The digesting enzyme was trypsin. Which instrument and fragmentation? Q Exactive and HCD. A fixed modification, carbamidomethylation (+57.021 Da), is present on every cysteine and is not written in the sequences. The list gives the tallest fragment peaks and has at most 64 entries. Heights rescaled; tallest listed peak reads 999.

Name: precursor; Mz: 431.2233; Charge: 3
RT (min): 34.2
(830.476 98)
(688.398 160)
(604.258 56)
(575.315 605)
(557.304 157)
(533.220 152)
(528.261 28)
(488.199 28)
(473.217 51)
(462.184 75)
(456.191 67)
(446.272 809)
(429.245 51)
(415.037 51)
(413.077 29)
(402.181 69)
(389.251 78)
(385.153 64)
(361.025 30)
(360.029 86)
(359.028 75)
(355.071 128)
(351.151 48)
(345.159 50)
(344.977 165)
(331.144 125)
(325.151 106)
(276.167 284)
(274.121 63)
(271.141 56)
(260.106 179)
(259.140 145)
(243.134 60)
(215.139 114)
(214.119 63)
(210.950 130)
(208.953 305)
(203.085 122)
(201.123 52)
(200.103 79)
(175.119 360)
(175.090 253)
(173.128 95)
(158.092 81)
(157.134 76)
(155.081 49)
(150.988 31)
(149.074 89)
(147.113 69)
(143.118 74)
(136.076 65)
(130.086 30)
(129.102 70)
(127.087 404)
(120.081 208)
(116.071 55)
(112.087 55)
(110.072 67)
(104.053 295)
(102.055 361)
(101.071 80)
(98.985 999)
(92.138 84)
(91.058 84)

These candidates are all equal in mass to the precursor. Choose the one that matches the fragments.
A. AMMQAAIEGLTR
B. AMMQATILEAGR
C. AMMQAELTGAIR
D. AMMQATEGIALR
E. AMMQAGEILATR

A, which is AMMQAAIEGLTR. Per candidate, the matched b and y ions number 11 for A, 5 for B, 5 for C, 5 for D and 6 for E.

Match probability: 99%
Explained peaks: [(175.119, "y(1)"), (276.167, "y(2)"), (389.251, "y(3)"), (446.272, "y(4)"), (575.315, "y(5)"), (688.398, "y(6)"), (830.476, "y(8)"), (203.085, "b(2)"), (462.184, "b(4)"), (533.220, "b(5)"), (604.258, "b(6)"), (158.092, "y(1)-NH3"), (259.140, "y(2)-NH3"), (429.245, "y(4)-NH3"), (557.304, "y(5)-H2O"), (175.090, "a(2)"), (200.103, "internal-QA"), (215.139, "internal-LT"), (243.134, "internal-IE"), (260.106, "internal-MQ"), (271.141, "internal-QAA"), (331.144, "internal-MQA"), (402.181, "internal-MQAA"), (101.071, "imm Q"), (102.055, "imm E"), (104.053, "imm M"), (112.087, "imm R-NH3")]